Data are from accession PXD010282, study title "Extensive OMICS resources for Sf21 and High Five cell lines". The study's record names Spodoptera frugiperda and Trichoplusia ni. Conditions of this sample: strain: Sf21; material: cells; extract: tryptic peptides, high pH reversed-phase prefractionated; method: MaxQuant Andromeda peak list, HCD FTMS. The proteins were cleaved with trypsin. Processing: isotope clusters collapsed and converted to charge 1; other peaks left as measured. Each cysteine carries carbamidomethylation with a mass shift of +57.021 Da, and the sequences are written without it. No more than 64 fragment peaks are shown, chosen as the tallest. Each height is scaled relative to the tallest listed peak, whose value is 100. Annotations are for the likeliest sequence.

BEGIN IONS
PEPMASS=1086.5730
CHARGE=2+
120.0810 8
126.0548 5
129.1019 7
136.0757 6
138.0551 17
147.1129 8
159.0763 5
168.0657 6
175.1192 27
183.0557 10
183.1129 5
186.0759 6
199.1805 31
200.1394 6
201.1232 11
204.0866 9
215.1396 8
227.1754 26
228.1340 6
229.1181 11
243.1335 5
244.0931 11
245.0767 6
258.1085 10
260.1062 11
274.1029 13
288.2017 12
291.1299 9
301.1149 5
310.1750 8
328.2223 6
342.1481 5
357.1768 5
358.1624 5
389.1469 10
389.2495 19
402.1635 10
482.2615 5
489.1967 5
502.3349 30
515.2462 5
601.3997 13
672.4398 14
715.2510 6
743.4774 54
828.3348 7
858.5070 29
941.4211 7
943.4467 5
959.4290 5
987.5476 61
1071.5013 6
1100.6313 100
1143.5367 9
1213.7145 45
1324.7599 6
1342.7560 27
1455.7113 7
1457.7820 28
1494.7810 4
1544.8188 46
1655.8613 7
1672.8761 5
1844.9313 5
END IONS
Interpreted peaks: y1 (175.1192); y2 (288.2017); y3 (389.2495); y4 (502.3349); y5 (601.3997); y6 (672.4398); y7 (743.4774); y8 (858.5070); y9 (987.5476); y10 (1100.6313); y11 (1213.7145); y12 (1342.7560); y13 (1457.7820); y14 (1544.8188); y15 (1672.8761); y17 (1844.9313); b2 (227.1754); b3 (328.2223); b9 (959.4290); y15-NH3 (1655.8613); b5-H2O (482.2615); b9-H2O (941.4211); a2 (199.1805); int TG (159.0763); int LT (215.1396); int EI (243.1335); int DQ (244.0931); int DE (245.0767); int DAA (258.1085); int TGD (274.1029); int GDQ (301.1149); int DAAV (357.1768); int DEI (358.1624); int TGDQ (402.1635)
Rank 1: LLTGDQSDEIIEDAAVLTLR (prob. 0.99)
Calculated monoisotopic mass: 2171.1321 Da
Intensity explained: 75%
Bonds covered: 17 of 19
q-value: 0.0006